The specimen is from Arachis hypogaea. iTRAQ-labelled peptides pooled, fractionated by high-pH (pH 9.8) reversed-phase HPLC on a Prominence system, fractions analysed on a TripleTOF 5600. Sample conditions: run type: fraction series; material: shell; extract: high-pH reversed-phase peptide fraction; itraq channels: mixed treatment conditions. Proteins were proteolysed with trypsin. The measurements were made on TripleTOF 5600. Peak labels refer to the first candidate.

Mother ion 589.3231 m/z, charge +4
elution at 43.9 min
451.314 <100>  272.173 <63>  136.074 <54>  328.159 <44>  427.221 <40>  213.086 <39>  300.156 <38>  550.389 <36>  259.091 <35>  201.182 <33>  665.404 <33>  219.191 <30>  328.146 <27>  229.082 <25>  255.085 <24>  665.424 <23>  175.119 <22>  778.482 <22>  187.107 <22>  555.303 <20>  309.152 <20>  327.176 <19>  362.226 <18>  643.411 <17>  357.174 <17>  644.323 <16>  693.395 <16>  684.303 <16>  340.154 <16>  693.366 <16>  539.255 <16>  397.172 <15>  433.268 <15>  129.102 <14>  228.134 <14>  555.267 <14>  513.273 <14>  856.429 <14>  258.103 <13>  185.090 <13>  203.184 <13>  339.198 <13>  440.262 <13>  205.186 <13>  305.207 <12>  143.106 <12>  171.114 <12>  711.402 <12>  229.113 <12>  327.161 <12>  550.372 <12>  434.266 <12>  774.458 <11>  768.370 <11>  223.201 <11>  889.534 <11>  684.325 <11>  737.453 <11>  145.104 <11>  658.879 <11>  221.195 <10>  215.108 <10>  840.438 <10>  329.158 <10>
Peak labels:
m/z 451.31: y1 +K[+304.2054]
m/z 550.39: y2 +V
m/z 665.40: y3 +D
m/z 658.88: y9++
m/z 229.08: b2 +[+42.0106]-AD
m/z 328.15: b3 +V
m/z 427.22: b4 +V
m/z 555.27: b5 +Q
m/z 684.33: b6 +E
m/z 889.53: y5-NH3
m/z 300.16: a3
Proposed peptides:
  [+42.0106]-ADVVQEVGVVPDPTQIDVK[+304.2054] (99%)
Mods: acetylation on the N-terminus and an iTRAQ 8-plex tag on K19 | Elemental formula: C97[13C]7H172N25[15N]O35 | Matched intensity: 26% | Bonds covered: 9 of 18 | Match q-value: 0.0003 | Protein: Small ribosomal subunit protein uS7 domain-containing protein (Ahy_A02g005859, A0A445E7W3) | Residues: 2-20 | Neutral mass: 2353.263 Da